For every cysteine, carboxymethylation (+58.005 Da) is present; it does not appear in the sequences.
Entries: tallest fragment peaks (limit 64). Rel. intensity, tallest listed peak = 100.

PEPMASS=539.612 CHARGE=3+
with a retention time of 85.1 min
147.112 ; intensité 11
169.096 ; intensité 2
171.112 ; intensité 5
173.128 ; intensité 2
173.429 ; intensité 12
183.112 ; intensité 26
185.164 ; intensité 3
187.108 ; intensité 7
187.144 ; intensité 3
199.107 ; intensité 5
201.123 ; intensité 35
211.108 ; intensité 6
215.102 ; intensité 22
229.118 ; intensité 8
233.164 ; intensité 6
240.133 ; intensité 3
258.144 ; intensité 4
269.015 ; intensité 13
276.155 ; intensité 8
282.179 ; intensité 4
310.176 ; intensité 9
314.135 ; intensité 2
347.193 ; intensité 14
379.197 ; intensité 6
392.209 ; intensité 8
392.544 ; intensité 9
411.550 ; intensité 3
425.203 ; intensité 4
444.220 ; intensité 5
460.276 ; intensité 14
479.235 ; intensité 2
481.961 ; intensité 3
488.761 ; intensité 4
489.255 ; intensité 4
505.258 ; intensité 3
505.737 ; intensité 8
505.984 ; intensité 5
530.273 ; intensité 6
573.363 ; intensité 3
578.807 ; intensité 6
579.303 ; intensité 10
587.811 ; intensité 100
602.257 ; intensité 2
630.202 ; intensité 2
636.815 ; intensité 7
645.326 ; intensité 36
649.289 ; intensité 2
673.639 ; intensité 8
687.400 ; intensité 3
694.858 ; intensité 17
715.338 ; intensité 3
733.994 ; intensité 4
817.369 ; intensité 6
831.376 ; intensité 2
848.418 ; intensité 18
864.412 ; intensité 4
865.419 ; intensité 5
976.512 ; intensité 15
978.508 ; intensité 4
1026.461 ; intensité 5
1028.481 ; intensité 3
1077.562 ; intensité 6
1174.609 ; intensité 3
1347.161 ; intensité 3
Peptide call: EVVDPTKCNLLAEK 0.99
Modifications: only the fixed ones
Calculated mass: 1615.8127 Da
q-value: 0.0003
From protein: Alpha-2-HS-glycoprotein (AHSG, P12763)
Peak identities: 147.112 y1 | 276.155 y2 | 347.193 y3 | 460.276 y4 | 573.363 y5 | 687.400 y6 | 848.418 y7 | 976.512 y8 | 488.761 y8++ | 1077.562 y9 | 1174.609 y10 | 587.811 y10++ | 645.326 y11++ | 694.858 y12++ | 229.118 b2 | 258.144 y2-H2O | 530.273 y9-H2O++ | 578.807 y10-H2O++ | 579.303 y10-NH3++ | 636.815 y11-NH3++ | 211.108 b2-H2O | 310.176 b3-H2O | 425.203 b4-H2O | 1026.461 b9-H2O | 201.123 a2 | 171.112 internal-PT-CO | 187.108 internal-VD-CO | 199.107 internal-PT | 215.102 internal-VD | 314.135 internal-DPT | 602.257 internal-PTKCN

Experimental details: The biological source of the sample is Mus musculus. Proteins were digested with trypsin. These spectra were measured on Orbitrap Fusion.